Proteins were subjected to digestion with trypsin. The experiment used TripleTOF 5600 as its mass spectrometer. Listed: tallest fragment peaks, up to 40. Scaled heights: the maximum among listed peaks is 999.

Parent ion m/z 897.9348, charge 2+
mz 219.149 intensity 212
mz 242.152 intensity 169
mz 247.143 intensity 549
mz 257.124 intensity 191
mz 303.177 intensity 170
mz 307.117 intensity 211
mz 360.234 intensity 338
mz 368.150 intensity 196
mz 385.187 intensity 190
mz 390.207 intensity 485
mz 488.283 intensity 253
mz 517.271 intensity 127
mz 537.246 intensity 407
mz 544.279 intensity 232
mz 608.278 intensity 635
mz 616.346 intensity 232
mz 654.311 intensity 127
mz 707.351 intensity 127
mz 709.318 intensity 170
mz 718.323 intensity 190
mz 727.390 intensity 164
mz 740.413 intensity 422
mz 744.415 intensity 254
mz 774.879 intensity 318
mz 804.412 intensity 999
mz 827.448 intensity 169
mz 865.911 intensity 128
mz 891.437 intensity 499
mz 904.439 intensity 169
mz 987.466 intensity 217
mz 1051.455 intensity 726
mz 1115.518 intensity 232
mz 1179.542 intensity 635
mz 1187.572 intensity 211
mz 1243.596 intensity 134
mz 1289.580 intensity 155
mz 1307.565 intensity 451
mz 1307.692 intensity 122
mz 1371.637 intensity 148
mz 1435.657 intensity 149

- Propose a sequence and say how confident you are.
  {"VFLQQQC[Carbamidomethyl]SPVAM[Oxidation]SQR": 0.99}

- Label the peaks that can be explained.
  - y2 +QR, 303.177
- y3 +S, 390.207
- y4 +M[Oxidation], 537.246
- y5 +A, 608.278
- y6 +V, 707.351
- y7 +P, 804.412
- y8 +S, 891.437
- y9 +C[Carbamidomethyl], 1051.455
- y10 +Q, 1179.542
- y11 +Q, 1307.565
- y12 +Q, 1435.657
- y12^2+, 718.323
- y13^2+ +L, 774.879
- b2 +VF, 247.143
- b3 +L, 360.234
- b4 +Q, 488.283
- b5 +Q, 616.346
- b6 +Q, 744.415
- b7 +C[Carbamidomethyl], 904.439
- b10 +SPV, 1187.572
- y9-CH4SO, 987.466
- y11-H2O, 1289.580
- y12-CH4SO, 1371.637
- y12-H2O^2+, 709.318
- b6-NH3, 727.390
- a2, 219.149
- int LQ, 242.152
- int QQ, 257.124